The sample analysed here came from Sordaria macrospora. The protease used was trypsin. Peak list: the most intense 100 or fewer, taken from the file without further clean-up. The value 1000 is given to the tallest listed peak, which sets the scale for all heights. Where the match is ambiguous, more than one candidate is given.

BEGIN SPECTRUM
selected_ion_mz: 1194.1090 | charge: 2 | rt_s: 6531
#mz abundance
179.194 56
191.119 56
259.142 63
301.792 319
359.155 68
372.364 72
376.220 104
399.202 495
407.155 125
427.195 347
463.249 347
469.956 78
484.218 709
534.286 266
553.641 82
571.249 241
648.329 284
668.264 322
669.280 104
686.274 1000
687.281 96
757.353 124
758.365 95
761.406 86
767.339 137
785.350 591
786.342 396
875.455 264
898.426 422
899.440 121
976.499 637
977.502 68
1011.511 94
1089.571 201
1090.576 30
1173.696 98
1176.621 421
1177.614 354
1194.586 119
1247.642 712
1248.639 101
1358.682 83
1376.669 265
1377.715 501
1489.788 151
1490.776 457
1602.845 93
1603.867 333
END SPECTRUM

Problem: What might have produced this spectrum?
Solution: {"(pyro)-QPAFGSDVLLEASLTNLNASTQK": "almost certain, 99%"}

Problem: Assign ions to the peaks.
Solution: 359.16 GSDV internal, 376.22 y3, 399.20 a4, 407.16 FGSD internal, 427.20 b4, 463.25 y4, 484.22 b5, 534.29 y5, 571.25 b6, 648.33 y6, 668.26 b7-H2O, 686.27 b7, 687.28 b7 13C, 757.35 a8, 761.41 y7, 767.34 b8-H2O, 785.35 b8, 875.46 y8, 898.43 b9, 976.50 y9, 977.50 y9 13C, 1011.51 b10, 1089.57 y10, 1090.58 y10 13C, 1176.62 y11, 1177.61 y11 13C, 1247.64 y12, 1248.64 y12 13C, 1358.68 y13-H2O, 1489.79 y14, 1602.85 y15

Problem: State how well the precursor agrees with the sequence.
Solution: With a calculated m/z of 1194.1081, the error comes to +0.8 ppm.

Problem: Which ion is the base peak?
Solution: m/z 686.274 corresponds to b7, i.e. the first 7 residues (QPAFGSD), charge 1+.

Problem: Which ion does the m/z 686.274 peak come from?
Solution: Ion b7 is the peak at m/z 686.274: the first 7 residues (QPAFGSD), charge 1+.